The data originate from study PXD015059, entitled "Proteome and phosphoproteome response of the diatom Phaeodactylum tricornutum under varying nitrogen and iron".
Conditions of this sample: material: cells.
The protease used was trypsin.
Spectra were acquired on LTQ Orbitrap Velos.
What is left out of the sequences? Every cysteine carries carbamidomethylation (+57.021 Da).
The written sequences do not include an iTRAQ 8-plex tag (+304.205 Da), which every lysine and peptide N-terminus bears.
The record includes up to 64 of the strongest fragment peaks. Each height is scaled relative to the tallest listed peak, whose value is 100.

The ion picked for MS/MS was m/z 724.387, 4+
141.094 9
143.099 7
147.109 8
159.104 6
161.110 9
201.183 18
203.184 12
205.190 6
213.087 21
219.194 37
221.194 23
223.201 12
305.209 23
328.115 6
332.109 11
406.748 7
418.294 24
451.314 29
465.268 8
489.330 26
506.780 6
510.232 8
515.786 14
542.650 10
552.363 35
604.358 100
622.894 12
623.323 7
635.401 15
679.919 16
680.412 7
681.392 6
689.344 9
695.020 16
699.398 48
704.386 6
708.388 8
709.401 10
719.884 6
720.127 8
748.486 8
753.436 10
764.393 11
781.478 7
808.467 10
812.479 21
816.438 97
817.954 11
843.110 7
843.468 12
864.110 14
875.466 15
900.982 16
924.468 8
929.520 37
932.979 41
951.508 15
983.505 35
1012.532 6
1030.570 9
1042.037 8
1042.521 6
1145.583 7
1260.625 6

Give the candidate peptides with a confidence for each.
LADPDLTDDEM(+15.99)NKIM(+15.99)TK
Match probability: 99%
Alternatives: none close

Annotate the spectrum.
213.087  int DP
305.209  intact tag
328.115  int DPD
332.109  int TDD
406.748  y4++
418.294  b1
451.314  y1
489.330  b2
552.363  y2
604.358  b3
622.894  y5++
635.401  y3-CH4SO
679.919  y6++
681.392  y3-H2O
699.398  y3
708.388  precursor-CH4SO++++
719.884  precursor-H2O++++
720.127  precursor-NH3++++
748.486  y4-CH4SO
753.436  y7++
764.393  y14+++
812.479  y4
816.438  b5
817.954  y8++
843.468  y9-CH4SO++
875.466  y9++
900.982  y10-CH4SO++
924.468  y10-NH3++
929.520  b6
932.979  y10++
951.508  y11-CH4SO++
983.505  y11++
1030.570  b7
1145.583  b8
1260.625  b9

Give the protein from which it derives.
ABC transporter domain-containing protein (PHATRDRAFT_41857, B7FUW2), residues 98 to 114.

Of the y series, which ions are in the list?
y1, y2, y3, y4, y5, y6, y7, y8, y9, y10, y11 and y14.